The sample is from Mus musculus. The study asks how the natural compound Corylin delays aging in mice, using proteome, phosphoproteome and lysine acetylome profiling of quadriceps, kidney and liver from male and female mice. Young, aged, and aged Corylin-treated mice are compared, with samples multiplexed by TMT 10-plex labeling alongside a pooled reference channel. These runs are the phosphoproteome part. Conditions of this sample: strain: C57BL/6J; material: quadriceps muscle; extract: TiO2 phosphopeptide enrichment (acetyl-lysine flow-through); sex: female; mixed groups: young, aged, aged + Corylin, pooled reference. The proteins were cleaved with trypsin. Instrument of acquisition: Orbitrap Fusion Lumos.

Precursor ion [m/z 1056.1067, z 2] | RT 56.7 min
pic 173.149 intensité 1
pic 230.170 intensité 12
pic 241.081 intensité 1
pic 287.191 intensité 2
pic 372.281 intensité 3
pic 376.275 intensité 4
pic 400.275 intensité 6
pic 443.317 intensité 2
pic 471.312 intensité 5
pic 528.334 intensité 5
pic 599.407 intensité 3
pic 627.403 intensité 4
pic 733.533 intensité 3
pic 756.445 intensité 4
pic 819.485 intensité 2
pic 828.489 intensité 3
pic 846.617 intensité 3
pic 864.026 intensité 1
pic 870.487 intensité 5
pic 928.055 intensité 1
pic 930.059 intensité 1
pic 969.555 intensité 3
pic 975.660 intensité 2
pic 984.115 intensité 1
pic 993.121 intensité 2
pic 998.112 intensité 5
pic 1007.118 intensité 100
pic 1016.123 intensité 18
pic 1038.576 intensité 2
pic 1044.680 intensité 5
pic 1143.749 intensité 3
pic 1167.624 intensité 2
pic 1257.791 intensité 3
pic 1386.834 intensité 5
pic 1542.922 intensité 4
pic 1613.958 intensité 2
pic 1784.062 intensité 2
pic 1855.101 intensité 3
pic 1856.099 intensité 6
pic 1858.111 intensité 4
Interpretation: [+229.1629]-GLAGVENVS[+79.9663]ELK[+229.1629]K[+229.1629] - 0.99
Modifications: a TMT 6/10/11-plex tag on the N-terminus, phosphorylation on S9, a TMT 6/10/11-plex tag on K12 and a TMT 6/10/11-plex tag on K13
Elemental formula: C82[13C]12H163N19[15N]3O29P
Calculated mass: 2110.2008 Da
Precursor mass error: -0.9 ppm
Intensity explained: 80%
Bond coverage: 12 of 12
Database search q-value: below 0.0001
Source protein: Glycogen phosphorylase, muscle form (Pygm, Q9WUB3)
Peak identities:
cleaved tag 230.17
b1 287.19
a2 372.28
y1 376.28
b2 400.28
a3 443.32
b3 471.31
b4 528.33
a5 599.41
b5 627.40
y2 733.53
b6 756.45
b12-H3PO4 2+ 819.49
y3 846.62
y12-H3PO4 2+ 864.03
b7 870.49
b8 969.56
y4 975.66
parent-H3PO4 2+ 1007.12
b9-H3PO4 1038.58
y5-H3PO4 1044.68
y6-H3PO4 1143.75
b10-H3PO4 1167.62
y7-H3PO4 1257.79
y8-H3PO4 1386.83
y10-H3PO4 1542.92
y11-H3PO4 1613.96